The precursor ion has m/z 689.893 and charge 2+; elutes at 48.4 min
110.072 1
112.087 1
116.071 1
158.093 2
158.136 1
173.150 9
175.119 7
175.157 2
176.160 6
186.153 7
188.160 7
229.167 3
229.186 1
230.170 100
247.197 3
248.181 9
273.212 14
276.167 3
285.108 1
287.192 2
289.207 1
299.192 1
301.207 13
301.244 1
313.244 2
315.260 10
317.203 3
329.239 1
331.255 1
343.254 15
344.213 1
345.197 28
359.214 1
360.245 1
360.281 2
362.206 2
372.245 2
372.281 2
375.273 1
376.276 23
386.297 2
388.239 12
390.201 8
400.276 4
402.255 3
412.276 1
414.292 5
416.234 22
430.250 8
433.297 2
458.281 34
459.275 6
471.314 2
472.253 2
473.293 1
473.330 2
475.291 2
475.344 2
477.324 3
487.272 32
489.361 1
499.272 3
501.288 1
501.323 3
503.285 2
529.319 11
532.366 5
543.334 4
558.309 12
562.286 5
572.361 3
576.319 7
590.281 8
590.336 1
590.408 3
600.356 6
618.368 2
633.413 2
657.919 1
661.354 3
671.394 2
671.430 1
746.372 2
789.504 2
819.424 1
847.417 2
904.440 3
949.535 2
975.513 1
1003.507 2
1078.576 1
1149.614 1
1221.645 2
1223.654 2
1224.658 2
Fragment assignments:
  230.170 cleaved tag
  273.212 a1
  301.207 b1
  376.276 y1
  402.255 a2
  430.250 b2
  475.344 y2
  532.366 y3
  562.286 a3
  590.281 b3
  633.413 y4
  746.372 b5
  789.504 y6
  819.424 a6
  847.417 b6
  904.440 b7
  949.535 y7
  975.513 a8
  1003.507 b8
  1078.576 y8
Candidate sequences:
#1 [+229.1629]-AEC[+57.0215]VGTGVK[+229.1629]	almost certain, 99%
Formula: C53[13C]8H105N13[15N]2O18S | Theoretical neutral mass: 1377.7692 Da | Bond coverage: 7 of 8 | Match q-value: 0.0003

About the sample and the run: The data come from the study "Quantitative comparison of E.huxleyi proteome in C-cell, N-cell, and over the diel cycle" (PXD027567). The sample analysed here came from Emiliania huxleyi. Proteins were digested with trypsin. Instrument: Q Exactive HF; fragmentation: HCD.